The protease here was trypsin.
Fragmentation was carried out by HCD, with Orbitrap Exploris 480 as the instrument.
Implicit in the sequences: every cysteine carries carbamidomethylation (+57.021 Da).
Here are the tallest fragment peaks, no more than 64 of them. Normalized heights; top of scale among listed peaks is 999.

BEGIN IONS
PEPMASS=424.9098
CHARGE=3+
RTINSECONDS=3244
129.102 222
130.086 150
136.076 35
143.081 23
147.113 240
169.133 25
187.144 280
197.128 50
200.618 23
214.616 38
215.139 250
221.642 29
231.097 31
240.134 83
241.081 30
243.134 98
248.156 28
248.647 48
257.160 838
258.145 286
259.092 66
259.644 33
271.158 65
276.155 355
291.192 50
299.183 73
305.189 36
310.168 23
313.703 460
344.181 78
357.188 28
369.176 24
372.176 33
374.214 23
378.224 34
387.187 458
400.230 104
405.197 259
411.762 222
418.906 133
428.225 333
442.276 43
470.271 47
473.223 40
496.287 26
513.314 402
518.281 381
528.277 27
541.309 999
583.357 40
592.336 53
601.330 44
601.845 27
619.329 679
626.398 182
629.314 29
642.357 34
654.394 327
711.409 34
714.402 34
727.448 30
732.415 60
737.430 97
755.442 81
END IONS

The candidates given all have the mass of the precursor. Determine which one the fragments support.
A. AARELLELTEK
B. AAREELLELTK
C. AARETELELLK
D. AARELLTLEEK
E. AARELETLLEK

AARELLTLEEK, choice D. Totals of matched b and y ions: 12 for A, 6 for B, 6 for C, 17 for D and 9 for E.

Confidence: 99%
Explained peaks:
129.102  y1-H2O+
130.086  y1-NH3+
143.081  b2+
147.113  y1+
187.144  int(LT-CO)
197.128  int(LT-H2O)
214.616  b4++
215.139  int(LT)
231.097  int(EE-CO)
241.081  int(EE-H2O)
243.134  int(EL)
258.145  y2-H2O+
259.092  int(EE)
259.644  y4++
271.158  b5++
276.155  y2+
299.183  b3+
310.168  y5++
344.181  int(TLE)
357.188  int(ARE)
372.176  int(LEE)
378.224  b7++
387.187  y3-H2O+
400.230  a4+
405.197  y3+
418.906  precursor-H2O+++
428.225  b4+
470.271  int(AREL)
473.223  int(TLEE)
513.314  a5+
518.281  y4+
541.309  b5+
592.336  y10-H2O++
619.329  y5+
626.398  a6+
654.394  b6+
714.402  y6-H2O+
727.448  a7+
732.415  y6+
737.430  b7-H2O+
755.442  b7+